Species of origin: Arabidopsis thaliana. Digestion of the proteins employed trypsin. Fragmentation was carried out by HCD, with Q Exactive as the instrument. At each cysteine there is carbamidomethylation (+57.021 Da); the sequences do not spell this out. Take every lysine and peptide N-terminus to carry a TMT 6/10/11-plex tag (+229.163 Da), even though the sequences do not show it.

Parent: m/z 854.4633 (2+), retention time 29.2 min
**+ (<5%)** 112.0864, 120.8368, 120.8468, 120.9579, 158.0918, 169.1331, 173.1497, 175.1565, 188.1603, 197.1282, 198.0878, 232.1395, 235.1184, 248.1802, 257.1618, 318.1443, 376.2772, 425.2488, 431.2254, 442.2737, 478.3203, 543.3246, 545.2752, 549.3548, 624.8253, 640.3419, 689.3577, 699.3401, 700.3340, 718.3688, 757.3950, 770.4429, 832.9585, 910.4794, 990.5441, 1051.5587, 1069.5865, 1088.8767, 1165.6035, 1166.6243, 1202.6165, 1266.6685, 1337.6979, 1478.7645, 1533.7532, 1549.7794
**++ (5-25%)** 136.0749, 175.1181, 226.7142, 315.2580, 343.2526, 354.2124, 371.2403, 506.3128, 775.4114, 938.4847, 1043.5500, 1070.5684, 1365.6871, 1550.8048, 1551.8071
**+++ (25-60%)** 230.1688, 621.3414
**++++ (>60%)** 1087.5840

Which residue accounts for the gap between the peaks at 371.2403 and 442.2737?
Spacing 71.0334 -> alanine (A), residue mass 71.0371.

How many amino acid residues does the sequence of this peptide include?
A total of 13 residues.

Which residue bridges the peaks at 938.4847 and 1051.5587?
The distance between the peaks is 113.0740, which fits the residue mass of leucine or isoleucine (L/I), 113.0841.

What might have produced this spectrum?
LYDPGYLNTAPVR, probability 99%

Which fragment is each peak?
- 112.09: R-NH3 immonium
- 136.07: Y immonium
- 158.09: y1-NH3
- 169.13: PV-CO internal
- 175.12: y1
- 197.13: PV internal
- 230.17: whole tag
- 257.16: y2-NH3
- 315.26: a1
- 318.14: PGY internal
- 343.25: b1
- 354.21: y3-NH3
- 371.24: y3
- 425.25: y4-NH3
- 431.23: PGYL internal
- 442.27: y4
- 478.32: a2
- 506.31: b2
- 543.32: y5
- 545.28: PGYLN internal
- 621.34: b3
- 640.34: y6-NH3
- 757.40: b5-H2O
- 770.44: y7
- 775.41: b5
- 910.48: a6
- 938.48: b6
- 990.54: y9
- 1051.56: b7
- 1069.59: y10-H2O
- 1070.57: y10-NH3
- 1087.58: y10
- 1165.60: b8
- 1166.62: b8 iso1
- 1202.62: y11
- 1266.67: b9
- 1337.70: b10
- 1365.69: y12